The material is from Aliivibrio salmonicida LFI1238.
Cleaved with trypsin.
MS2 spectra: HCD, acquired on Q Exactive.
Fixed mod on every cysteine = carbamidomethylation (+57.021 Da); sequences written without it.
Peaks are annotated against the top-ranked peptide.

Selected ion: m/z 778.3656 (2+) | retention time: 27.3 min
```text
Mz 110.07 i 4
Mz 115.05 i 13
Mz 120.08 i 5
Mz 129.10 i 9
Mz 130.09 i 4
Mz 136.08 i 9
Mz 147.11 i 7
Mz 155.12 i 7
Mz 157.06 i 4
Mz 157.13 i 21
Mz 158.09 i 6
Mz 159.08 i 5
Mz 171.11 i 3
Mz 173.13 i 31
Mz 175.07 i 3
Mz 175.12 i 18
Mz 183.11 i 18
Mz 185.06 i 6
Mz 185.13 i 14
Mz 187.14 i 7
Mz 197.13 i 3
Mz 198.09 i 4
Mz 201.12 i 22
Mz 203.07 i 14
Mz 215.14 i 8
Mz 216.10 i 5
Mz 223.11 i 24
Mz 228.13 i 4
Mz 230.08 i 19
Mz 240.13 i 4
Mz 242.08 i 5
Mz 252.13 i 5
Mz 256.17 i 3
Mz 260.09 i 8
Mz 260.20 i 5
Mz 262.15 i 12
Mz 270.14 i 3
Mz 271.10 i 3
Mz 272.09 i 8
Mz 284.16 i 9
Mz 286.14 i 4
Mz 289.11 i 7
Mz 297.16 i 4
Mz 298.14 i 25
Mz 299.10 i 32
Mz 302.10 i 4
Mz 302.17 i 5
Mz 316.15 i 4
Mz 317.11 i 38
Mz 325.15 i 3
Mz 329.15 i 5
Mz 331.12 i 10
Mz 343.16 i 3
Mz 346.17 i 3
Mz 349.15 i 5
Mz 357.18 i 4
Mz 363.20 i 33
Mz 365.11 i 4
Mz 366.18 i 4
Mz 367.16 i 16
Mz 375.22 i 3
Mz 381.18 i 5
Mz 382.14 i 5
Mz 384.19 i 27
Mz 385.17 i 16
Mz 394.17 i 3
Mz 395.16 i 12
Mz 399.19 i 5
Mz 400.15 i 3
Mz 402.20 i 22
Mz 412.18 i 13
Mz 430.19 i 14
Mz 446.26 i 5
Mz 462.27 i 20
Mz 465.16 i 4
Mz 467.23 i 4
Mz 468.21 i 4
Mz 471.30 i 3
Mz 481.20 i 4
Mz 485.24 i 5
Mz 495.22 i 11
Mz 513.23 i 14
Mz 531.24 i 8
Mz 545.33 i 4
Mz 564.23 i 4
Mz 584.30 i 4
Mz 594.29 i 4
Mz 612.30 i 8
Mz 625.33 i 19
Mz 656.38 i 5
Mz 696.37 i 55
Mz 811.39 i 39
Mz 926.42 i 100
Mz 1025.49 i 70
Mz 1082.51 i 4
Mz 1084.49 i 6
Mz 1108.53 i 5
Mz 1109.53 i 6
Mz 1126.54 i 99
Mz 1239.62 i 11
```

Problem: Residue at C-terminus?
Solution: Residue: arginine (R).

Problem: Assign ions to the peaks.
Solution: {"175.12": "y1", "262.15": "y2", "363.20": "y3", "462.27": "y4", "625.33": "y5", "696.37": "y6", "811.39": "y7", "926.42": "y8", "1025.49": "y9", "1126.54": "y10", "1239.62": "y11", "115.05": "b2", "230.08": "b3", "317.11": "b4", "430.19": "b5", "531.24": "b6", "158.09": "y1-17", "346.17": "y3-17", "1108.53": "y10-18", "299.10": "b4-18", "412.18": "b5-18", "513.23": "b6-18", "612.30": "b7-18", "289.11": "a4", "402.20": "a5", "173.13": "internal-SL-28", "175.07": "internal-DS-28", "183.11": "internal-SL-18", "185.06": "internal-DS-18", "187.14": "internal-LT-28", "197.13": "internal-LT-18", "201.12": "internal-SL", "203.07": "internal-DS", "215.14": "internal-LT", "242.08": "internal-GDS-18", "260.09": "internal-GDS", "284.16": "internal-SLT-18", "298.14": "internal-DSL-18", "302.10": "internal-DDA", "302.17": "internal-SLT", "316.15": "internal-DSL", "465.16": "internal-DDAY", "136.08": "imm. Y", "1109.53": "y10-18 isotope"}

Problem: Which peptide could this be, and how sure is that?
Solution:
#1 GGDSLTVDDAYVTSR (0.99)

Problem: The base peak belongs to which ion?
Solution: The peak at m/z 926.42 is y8: the last 8 residues (DDAYVTSR), charge 1+.

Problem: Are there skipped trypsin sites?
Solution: No, none.

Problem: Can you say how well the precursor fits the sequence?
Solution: The expected m/z is 778.3654, making the error +0.3 ppm.